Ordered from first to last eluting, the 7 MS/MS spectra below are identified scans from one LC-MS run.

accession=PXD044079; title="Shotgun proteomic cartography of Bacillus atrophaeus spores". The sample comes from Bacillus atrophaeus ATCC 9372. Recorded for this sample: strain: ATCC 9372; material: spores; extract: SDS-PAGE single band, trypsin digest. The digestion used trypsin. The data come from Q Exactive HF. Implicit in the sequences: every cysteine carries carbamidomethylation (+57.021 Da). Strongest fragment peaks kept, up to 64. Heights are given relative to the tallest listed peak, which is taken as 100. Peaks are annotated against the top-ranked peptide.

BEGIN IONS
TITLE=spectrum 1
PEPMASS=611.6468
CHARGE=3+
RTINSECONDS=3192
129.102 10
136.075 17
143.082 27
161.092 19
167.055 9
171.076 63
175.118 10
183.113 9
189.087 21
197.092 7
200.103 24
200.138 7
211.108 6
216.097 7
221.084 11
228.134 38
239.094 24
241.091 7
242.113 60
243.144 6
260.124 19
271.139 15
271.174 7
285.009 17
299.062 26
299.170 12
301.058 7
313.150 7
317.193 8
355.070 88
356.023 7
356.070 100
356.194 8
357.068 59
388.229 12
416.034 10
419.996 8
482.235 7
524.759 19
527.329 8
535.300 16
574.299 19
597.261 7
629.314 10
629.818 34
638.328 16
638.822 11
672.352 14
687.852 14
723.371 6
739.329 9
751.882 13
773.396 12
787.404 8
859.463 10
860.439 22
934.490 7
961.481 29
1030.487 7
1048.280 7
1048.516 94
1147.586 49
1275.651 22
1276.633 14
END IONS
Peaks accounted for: 143.082 is internal-AA, 161.092 is a(2), 171.076 is b(2)-18, 175.118 is y(1), 189.087 is b(2), 200.103 is internal-AAG, 200.138 is internal-VQ-28, 228.134 is internal-VQ, 242.113 is b(3)-18, 260.124 is b(3), 271.139 is internal-AAGA, 299.170 is internal-AVQ, 313.150 is b(4)-18, 317.193 is y(3), 356.194 is internal-GAVQ, 388.229 is y(4), 524.759 is y(10)^2, 535.300 is y(5), 574.299 is y(11)^2, 629.314 is y(12)-18^2, 629.818 is y(12)-17^2, 638.328 is y(12)^2, 672.352 is y(6), 687.852 is y(13)^2, 723.371 is y(14)^2, 751.882 is y(15)^2, 773.396 is y(7), 787.404 is y(16)^2, 860.439 is y(8), 961.481 is y(9), 1030.487 is y(10)-18, 1048.516 is y(10), 1147.586 is y(11), 1275.651 is y(12)
Leading candidate: STAAGAVQVSTSTHFAAAR
Certainty: very high
Next best: none close
Bond coverage: 16 of 18
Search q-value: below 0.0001
Order taken from the database: S1-T2

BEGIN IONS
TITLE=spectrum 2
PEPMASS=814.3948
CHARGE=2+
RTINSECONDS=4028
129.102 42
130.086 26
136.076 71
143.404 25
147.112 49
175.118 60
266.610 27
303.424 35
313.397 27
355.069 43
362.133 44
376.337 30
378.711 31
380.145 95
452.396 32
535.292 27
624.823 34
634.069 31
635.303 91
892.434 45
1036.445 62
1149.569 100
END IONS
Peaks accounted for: 129.102 is y(1)-18, 130.086 is y(1)-17, 136.076 is imm. Y, 147.112 is y(1), 362.133 is b(3)-18, 380.145 is b(3), 624.823 is y(11)^2, 635.303 is y(5), 892.434 is y(7), 1149.569 is y(10)
Leading candidate: YTDVGSLKEPDFEK
Certainty: high
Next best: none close
Bond coverage: 5 of 13
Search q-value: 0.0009
Order taken from the database: Y1-D3, G5-L7, K8-E9, P10-E13

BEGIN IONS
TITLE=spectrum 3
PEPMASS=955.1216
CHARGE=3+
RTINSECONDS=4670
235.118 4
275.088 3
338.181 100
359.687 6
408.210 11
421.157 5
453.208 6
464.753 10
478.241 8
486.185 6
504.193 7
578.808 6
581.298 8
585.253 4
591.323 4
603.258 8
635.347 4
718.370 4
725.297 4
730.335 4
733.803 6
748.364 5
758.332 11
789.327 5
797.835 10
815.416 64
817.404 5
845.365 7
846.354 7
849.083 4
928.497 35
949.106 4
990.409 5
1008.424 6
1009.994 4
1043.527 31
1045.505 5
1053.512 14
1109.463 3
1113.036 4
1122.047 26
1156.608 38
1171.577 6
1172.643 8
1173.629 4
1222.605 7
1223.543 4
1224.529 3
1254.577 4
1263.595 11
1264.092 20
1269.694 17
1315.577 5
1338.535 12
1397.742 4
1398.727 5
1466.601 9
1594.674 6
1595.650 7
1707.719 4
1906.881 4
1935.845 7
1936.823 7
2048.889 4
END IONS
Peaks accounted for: 235.118 is internal-PH, 338.181 is y(2), 359.687 is y(5)^2, 408.210 is y(6)^2, 421.157 is b(4), 453.208 is y(3), 464.753 is y(7)^2, 478.241 is internal-PHKD, 504.193 is b(5)-18, 578.808 is y(9)^2, 581.298 is y(4), 603.258 is b(6)-18, 635.347 is y(10)^2, 718.370 is y(5), 725.297 is b(13)-17^2, 730.335 is a(7), 733.803 is b(13)^2, 758.332 is b(7), 789.327 is b(14)-17^2, 797.835 is b(14)^2, 815.416 is y(6), 845.365 is b(8), 928.497 is y(7), 949.106 is p-18^3, 990.409 is b(9)-18, 1008.424 is b(9), 1009.994 is y(16)^2, 1043.527 is y(8), 1053.512 is y(17)^2, 1109.463 is b(10), 1113.036 is y(18)-18^2, 1122.047 is y(18)^2, 1156.608 is y(9), 1171.577 is y(19)^2, 1254.577 is b(22)-18^2, 1263.595 is b(22)^2, 1264.092 is b(22)^2 isotope, 1269.694 is y(10), 1338.535 is b(12), 1397.742 is y(11), 1466.601 is b(13), 1594.674 is b(14), 1707.719 is b(15), 1935.845 is b(17)
Leading candidate: GMMTTVHSYTNDQQILDLPHKDYR
Certainty: very high
Next best: none close
Bond coverage: 18 of 23
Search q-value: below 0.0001
Order taken from the database: G1-T4, N11-D12, Y23-R24

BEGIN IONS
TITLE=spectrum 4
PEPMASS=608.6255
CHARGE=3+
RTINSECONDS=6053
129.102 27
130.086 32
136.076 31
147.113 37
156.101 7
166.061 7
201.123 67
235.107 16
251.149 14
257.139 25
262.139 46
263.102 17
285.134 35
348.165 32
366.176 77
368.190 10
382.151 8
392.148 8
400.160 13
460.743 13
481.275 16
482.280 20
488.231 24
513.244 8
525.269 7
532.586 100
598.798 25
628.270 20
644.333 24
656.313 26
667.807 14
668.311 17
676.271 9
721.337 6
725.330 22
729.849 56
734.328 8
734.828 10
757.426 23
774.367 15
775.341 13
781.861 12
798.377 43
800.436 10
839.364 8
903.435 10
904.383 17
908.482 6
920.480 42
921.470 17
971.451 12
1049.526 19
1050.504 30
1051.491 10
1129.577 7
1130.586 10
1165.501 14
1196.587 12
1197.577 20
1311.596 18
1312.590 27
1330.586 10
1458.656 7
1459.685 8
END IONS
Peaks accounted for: 129.102 is y(1)-18, 130.086 is y(1)-17, 136.076 is imm. Y, 147.113 is y(1), 201.123 is a(2), 235.107 is internal-FD-28, 251.149 is internal-IH, 257.139 is internal-HF-28, 262.139 is y(2), 263.102 is internal-FD, 285.134 is internal-HF, 348.165 is b(3)-18, 366.176 is b(3), 400.160 is internal-HFD, 460.743 is y(7)^2, 488.231 is y(4), 513.244 is b(4), 525.269 is y(8)^2, 532.586 is y(12)^3, 598.798 is y(9)^2, 628.270 is b(5), 644.333 is y(5), 656.313 is y(10)^2, 721.337 is y(11)-17^2, 729.849 is y(11)^2, 757.426 is y(6), 775.341 is b(6), 781.861 is b(12)^2, 798.377 is y(12)^2, 904.383 is b(7), 920.480 is y(7), 1049.526 is y(8), 1196.587 is y(9)
Leading candidate: DIHFDFEYLRPEDK
Certainty: very high
Next best: none close
Bond coverage: 11 of 13
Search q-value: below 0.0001
Order taken from the database: D1-I2, P11-E12

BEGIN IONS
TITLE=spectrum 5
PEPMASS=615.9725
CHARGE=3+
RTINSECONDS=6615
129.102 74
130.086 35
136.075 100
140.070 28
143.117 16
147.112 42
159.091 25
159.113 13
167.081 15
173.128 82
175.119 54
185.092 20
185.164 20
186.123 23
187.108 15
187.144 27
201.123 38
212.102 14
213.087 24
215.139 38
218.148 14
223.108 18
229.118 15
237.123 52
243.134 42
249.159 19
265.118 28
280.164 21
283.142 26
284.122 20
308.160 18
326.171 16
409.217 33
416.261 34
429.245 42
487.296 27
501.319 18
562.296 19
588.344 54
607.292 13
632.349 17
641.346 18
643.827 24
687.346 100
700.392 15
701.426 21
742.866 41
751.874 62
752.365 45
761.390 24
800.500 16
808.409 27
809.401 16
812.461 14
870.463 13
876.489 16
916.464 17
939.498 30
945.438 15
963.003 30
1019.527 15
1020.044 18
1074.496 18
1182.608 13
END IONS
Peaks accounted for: 129.102 is y(1)-18, 130.086 is y(1)-17, 136.075 is imm. Y, 147.112 is y(1), 201.123 is y(2)-17, 213.087 is b(2)-18, 218.148 is y(2), 283.142 is internal-PNA, 326.171 is b(3)-18, 429.245 is y(4), 562.296 is y(9)^2, 643.827 is y(10)^2, 687.346 is y(11)^2, 742.866 is y(12)-18^2, 751.874 is y(12)^2, 808.409 is y(13)^2
Leading candidate: ETLESYIDRYFPNAK
Certainty: very high
Next best: none close
Bond coverage: 8 of 14
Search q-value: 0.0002
Order taken from the database: E1-T2, I7-F11, P12-N13

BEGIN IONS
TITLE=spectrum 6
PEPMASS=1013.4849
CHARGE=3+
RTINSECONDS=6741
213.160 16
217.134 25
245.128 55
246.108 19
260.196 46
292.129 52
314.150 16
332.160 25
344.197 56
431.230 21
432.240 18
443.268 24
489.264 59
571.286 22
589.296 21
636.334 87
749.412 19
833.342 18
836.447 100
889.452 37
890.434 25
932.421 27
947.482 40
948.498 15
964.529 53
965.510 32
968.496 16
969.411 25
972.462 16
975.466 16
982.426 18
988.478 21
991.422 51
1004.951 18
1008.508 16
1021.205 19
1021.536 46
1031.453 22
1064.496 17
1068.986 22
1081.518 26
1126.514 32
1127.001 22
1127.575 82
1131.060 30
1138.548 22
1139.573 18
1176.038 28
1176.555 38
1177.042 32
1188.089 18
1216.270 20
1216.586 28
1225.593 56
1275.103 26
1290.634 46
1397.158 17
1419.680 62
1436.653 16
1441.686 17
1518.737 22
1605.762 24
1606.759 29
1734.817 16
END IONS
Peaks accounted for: 217.134 is internal-PF-28, 245.128 is internal-PF, 246.108 is b(3), 260.196 is y(2), 292.129 is internal-YQ, 314.150 is internal-SPF-18, 332.160 is internal-SPF, 344.197 is internal-PFV, 431.230 is internal-SPFV, 432.240 is y(4), 489.264 is y(5), 571.286 is b(6)-18, 589.296 is b(6), 636.334 is y(6), 749.412 is y(7), 836.447 is y(8), 947.482 is y(9)-17, 1068.986 is y(18)^2, 1126.514 is y(19)^2, 1127.575 is y(10), 1176.038 is y(20)^2, 1176.555 is b(11), 1216.586 is y(21)-18^2, 1225.593 is y(21)^2, 1275.103 is y(22)^2, 1290.634 is y(11), 1397.158 is y(24)^2, 1419.680 is y(12), 1518.737 is y(13), 1605.762 is y(14), 1606.759 is y(14) isotope, 1734.817 is y(15)
Leading candidate: SASPFVVVDNCKESVEYYQSIFGGDIK
Certainty: very high
Next best: none close
Bond coverage: 19 of 26
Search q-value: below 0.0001
Order taken from the database: S1-S3, P4-F5, N10-C11, Y18-Q19, G24-D25, I26-K27

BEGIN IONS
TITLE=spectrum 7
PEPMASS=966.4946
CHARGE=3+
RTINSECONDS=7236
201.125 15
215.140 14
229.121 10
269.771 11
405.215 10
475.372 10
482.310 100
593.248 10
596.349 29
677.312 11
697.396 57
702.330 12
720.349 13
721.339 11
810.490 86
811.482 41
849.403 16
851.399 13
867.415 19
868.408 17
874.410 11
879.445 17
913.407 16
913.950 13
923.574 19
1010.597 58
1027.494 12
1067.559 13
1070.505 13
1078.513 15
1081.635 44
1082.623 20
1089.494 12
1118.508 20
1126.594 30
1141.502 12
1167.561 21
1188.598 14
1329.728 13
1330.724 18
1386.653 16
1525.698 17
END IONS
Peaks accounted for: 201.125 is internal-SI, 215.140 is internal-IT, 405.215 is b(3), 482.310 is y(4), 596.349 is y(5), 697.396 is y(6), 720.349 is b(6), 810.490 is y(7), 849.403 is b(7)-18, 867.415 is b(7), 923.574 is y(8), 1010.597 is y(9), 1081.635 is y(10), 1167.561 is b(10), 1329.728 is y(12), 1330.724 is y(12) isotope
Leading candidate: IYQSDLFSNVDSAQTFASIITNPPIR
Certainty: high
Next best: none close
Bond coverage: 12 of 25
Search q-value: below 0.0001
Order taken from the database: I1-Q3, S4-L6, S8-V10, D11-Q14, T15-F16, P23-R26